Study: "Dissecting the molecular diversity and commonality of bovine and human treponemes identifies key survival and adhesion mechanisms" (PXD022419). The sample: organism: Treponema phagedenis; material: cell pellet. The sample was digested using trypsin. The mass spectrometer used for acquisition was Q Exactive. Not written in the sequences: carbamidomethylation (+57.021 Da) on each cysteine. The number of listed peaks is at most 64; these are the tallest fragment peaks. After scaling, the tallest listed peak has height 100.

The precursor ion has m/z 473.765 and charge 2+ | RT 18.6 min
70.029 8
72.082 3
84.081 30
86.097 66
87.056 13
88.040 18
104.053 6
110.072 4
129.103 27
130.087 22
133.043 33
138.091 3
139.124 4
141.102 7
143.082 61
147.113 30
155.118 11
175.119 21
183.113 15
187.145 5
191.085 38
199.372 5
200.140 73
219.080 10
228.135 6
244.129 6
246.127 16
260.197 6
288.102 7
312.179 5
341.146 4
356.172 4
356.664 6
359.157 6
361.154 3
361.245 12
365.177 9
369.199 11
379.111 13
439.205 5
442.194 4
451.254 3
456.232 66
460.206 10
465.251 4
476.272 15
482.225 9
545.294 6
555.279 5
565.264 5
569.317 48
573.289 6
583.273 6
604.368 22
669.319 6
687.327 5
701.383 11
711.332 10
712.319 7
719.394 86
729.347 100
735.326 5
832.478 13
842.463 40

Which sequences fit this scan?
NIDKDTIK (prob. 99%)

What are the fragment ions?
- y1, 147.11
- y2, 260.20
- y3, 361.25
- y4, 476.27
- y5, 604.37
- y6, 719.39
- y7, 832.48
- b2, 228.14
- b6, 687.33
- y1-H2O, 129.10
- y1-NH3, 130.09
- y6-H2O, 701.38
- b6-H2O, 669.32
- a1, 87.06
- a2, 200.14
- precursor-NH3++, 465.25
- int. DKD, 359.16
- int. DKDT, 460.21
- K-NH3 immonium, 84.08
- L/I immonium, 86.10
- D immonium, 88.04
Likely interfering peptide: SMCLSGHR/2 at m/z 474.21, with y1 175.12, b2 219.08, y2 312.18, y3 369.20, b3 379.11, y4 456.23, y5 569.32, y6 729.35